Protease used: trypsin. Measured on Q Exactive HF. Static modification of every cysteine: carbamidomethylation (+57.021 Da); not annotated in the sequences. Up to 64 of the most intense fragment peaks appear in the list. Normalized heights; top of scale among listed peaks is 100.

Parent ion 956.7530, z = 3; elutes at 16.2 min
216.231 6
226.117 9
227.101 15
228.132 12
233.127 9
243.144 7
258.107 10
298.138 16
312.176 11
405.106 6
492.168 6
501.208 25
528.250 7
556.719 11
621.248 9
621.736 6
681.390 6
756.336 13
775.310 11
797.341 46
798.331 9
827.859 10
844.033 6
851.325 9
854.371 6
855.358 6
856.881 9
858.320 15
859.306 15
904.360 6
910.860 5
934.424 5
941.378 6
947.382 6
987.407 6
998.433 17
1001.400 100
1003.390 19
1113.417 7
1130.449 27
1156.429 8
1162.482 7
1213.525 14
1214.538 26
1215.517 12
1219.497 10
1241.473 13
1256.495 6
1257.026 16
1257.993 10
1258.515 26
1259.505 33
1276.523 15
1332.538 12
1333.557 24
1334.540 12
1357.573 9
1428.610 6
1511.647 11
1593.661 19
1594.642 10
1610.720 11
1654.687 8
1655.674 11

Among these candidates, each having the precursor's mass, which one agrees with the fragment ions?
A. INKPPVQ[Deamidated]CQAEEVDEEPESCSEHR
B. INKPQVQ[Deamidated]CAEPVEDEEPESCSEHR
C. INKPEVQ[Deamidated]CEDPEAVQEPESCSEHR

C, sequence INKPEVQ[Deamidated]CEDPEAVQEPESCSEHR. Matched b and y ions per candidate: 12 for A, 12 for B and 20 for C.

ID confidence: fairly high, 95%
What each peak is:
227.101  int(PE)
228.132  b2
243.144  int(NK)
258.107  int(QE)
298.138  int(PEA)
312.176  y2
405.106  int(CED)
501.208  y8^2+
528.250  y4
556.719  y9-H2O^2+
621.248  y10-NH3^2+
681.390  b6
756.336  b13^2+
775.310  y6
827.859  y14^2+
904.360  y7
934.424  b16^2+
941.378  y16-NH3^2+
1001.400  y8
1113.417  y9-NH3
1130.449  y9
1162.482  b20-NH3^2+
1214.538  b10
1241.473  y10-NH3
1257.026  y21^2+
1258.515  y10
1357.573  y11
1428.610  y12
1511.647  b13
1610.720  b14
1654.687  y14